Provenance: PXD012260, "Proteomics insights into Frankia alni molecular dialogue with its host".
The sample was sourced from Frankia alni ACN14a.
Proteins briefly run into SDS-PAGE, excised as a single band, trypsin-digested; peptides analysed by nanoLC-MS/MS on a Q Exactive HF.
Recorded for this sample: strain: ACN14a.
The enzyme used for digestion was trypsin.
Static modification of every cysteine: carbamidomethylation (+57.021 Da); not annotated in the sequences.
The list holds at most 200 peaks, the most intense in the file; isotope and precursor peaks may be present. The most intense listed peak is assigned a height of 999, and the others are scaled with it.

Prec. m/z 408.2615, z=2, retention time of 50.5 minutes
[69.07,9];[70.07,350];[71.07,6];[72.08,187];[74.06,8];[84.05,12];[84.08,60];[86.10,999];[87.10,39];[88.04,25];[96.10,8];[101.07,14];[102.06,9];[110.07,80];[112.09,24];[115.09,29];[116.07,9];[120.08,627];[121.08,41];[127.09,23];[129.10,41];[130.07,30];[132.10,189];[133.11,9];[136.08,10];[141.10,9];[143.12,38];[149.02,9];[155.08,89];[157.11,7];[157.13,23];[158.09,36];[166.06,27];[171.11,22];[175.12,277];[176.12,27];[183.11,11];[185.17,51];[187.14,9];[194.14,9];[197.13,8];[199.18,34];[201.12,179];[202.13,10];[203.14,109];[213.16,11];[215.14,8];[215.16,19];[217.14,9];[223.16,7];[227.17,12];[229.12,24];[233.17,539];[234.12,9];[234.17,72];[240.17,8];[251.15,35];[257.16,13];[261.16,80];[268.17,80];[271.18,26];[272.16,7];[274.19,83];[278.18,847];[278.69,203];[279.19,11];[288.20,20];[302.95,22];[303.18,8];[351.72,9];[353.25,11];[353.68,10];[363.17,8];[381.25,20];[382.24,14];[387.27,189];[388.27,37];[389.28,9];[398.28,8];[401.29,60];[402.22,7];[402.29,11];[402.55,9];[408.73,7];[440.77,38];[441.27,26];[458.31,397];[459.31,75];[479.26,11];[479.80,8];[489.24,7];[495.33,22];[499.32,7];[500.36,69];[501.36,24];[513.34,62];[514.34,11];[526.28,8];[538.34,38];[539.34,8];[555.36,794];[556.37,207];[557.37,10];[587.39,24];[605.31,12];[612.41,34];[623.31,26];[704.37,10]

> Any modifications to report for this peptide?
No, none.

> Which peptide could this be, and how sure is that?
LFPGLLR [very strong, 99%]

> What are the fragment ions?
86.10  L/I immonium
278.18  y5^2
555.36  y5
120.08  F immonium
233.17  a2
458.31  y4
70.07  P immonium
175.12  y1
556.37  y5 M+1
278.69  y5^2 M+1
155.08  PG internal
268.17  PGL internal
261.16  b2
459.31  y4 M+1
234.17  a2 M+1
401.29  y3
121.08  F immonium M+1
87.10  L/I immonium M+1
143.12  GL-CO internal
538.34  y5-NH3
158.09  y1-NH3
199.18  LL-CO internal
176.12  y1 M+1
271.18  y2-NH3
112.09  R-NH3 immonium
127.09  PG-CO internal
171.11  GL internal
381.25  PGLL internal
288.20  y2
227.17  LL internal
402.29  y3 M+1
279.19  y5^2 M+2
557.37  y5 M+2
351.72  y6^2
539.34  y5-NH3 M+1
157.11  y1-H2O
71.07  P immonium M+1

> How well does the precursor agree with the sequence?
Theory gives m/z 408.2605; the error is then +2.4 ppm.

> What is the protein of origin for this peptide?
Mannosylglycerate hydrolase MGH1-like glycoside hydrolase domain-containing protein (FRAAL5698, Q0RDY6), residues 153 to 159.

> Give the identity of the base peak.
The peak at m/z 86.10 is assigned to L/I immonium, which represents the immonium ion of leucine or isoleucine.